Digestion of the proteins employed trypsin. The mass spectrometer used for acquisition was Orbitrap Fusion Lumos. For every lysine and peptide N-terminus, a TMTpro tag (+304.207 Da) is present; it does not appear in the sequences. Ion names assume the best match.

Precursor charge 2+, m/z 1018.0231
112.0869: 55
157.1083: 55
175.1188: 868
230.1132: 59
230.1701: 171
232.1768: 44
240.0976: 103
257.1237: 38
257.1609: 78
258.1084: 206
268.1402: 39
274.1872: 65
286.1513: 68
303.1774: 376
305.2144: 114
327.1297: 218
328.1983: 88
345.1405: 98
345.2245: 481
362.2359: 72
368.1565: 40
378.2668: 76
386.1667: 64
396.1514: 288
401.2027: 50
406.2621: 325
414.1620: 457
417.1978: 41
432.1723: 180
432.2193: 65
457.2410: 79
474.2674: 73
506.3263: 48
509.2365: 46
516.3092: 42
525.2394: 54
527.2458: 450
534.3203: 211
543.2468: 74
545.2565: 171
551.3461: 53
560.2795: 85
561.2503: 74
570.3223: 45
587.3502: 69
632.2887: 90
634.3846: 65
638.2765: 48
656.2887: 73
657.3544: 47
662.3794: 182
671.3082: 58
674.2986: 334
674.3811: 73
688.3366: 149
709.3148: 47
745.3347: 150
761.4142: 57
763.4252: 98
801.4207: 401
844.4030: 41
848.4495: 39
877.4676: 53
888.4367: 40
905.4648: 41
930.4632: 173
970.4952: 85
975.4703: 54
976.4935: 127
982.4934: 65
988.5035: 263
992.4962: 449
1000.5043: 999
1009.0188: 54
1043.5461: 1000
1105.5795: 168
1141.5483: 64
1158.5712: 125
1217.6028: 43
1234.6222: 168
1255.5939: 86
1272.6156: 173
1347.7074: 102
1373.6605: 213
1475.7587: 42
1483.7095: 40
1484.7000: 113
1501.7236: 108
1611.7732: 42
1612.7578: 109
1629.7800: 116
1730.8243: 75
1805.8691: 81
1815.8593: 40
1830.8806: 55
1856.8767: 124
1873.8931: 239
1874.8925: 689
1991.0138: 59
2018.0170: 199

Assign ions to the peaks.
ion	m/z
y1	175.1188
y2	303.1774
y3	432.2193
y4	560.2795
y5	688.3366
y6	801.4207
y7	930.4632
y8	1043.5461
y9	1158.5712
y10	1272.6156
y11	1373.6605
y12	1501.7236
y13	1629.7800
b1	406.2621
b2	534.3203
b3	662.3794
b4	763.4252
b5	877.4676
b6	992.4962
b7	1105.5795
b8	1234.6222
b9	1347.7074
b10	1475.7587
y1-H2O	157.1083
y2-NH3	286.1513
y4-NH3	543.2468
y5-NH3	671.3082
y9-NH3	1141.5483
y10-NH3	1255.5939
y12-H2O	1483.7095
y12-NH3	1484.7000
y13-H2O	1611.7732
y13-NH3	1612.7578
b2-H2O	516.3092
b6-NH3	975.4703
b8-NH3	1217.6028
a1	378.2668
a2	506.3263
a3	634.3846
parent-H2O^2+	1009.0188
internal QT	230.1132
internal QE-H2O	240.0976
internal QQ	257.1237
internal QE	258.1084
internal QQE-H2O	368.1565
internal QQE	386.1667
Imm-R-NH3	112.0869
whole tag	305.2144

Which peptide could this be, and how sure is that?
TQQTNDIELQQEQR, probability 0.99

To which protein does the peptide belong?
Beta-mannosidase (Manba, Q8K2I4), residues 260 to 273.

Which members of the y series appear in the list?
y1, y2, y3, y4, y5, y6, y7, y8, y9, y10, y11, y12 and y13.

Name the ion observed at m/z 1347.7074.
The peak at m/z 1347.7074 is b9: the first 9 residues (TQQTNDIEL), charge 1+.